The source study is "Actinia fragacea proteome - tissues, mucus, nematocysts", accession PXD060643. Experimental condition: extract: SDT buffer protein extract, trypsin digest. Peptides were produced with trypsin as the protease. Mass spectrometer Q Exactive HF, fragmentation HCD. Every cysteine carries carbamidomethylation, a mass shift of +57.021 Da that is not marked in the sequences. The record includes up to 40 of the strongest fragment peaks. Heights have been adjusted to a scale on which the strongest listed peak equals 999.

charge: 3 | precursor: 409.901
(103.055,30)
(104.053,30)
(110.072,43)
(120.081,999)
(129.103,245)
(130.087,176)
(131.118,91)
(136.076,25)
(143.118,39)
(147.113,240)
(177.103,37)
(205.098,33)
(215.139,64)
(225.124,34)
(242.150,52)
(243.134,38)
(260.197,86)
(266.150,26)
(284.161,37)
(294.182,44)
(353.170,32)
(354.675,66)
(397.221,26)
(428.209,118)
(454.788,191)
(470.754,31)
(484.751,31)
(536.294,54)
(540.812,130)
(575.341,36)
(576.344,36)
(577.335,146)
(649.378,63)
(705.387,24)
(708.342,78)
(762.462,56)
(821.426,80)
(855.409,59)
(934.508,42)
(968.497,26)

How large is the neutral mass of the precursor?
It comes to 1226.681 Da, via (m/z − 1.00728) × 3.

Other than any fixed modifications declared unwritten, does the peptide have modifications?
No modification to report.

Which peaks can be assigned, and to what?
110.07 imm(H), 120.08 imm(F), 129.10 y1-H2O+, 130.09 y1-NH3+, 147.11 y1+, 177.10 a2+, 205.10 b2+, 215.14 internal-IE-CO, 225.12 internal-IE-H2O, 243.13 internal-IE, 260.20 y2+, 428.21 b7++, 454.79 y7++, 484.75 b8++, 536.29 internal-HRIE, 540.81 y9++, 855.41 b7+, 968.50 b8+

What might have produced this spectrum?
FGDHRIEILK
Estimated confidence: confident, 99%
Next best: none in contention

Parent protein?
GFP-like non-fluorescent chromoprotein FP595 (LOC116302120, A0A6P8ILA5, Actinia tenebrosa), residues 194 to 203 (other genes whose proteins hold it: 5).